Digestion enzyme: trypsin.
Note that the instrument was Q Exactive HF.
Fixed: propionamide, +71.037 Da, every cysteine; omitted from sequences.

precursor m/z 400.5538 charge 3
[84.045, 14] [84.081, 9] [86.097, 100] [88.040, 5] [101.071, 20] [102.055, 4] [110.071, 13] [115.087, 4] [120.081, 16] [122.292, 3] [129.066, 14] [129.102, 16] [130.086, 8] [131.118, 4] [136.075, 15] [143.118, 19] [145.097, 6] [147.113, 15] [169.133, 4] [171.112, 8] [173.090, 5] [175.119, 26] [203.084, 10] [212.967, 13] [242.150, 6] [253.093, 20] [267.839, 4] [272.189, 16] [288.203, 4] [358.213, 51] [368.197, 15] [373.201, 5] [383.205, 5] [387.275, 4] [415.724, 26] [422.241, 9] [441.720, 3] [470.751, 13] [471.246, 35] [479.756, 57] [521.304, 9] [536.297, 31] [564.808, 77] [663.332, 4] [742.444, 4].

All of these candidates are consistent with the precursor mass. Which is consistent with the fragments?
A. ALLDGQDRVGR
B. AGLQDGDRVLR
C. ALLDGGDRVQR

Option B. Ion matches (b and y): 2 for A, 10 for B and 2 for C.

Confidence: 99%
Identified fragments: 84.045 = Imm-Q-NH3; 86.097 = Imm-L/I; 88.040 = Imm-D; 101.071 = a2; 129.066 = b2; 143.118 = int(GL-CO); 171.112 = int(GL); 175.119 = y1; 242.150 = b3; 272.189 = y4²⁺; 288.203 = y2; 358.213 = y6²⁺; 415.724 = y7²⁺; 470.751 = y8-H2O²⁺; 471.246 = y8-NH3²⁺; 479.756 = y8²⁺; 536.297 = y9²⁺; 564.808 = y10²⁺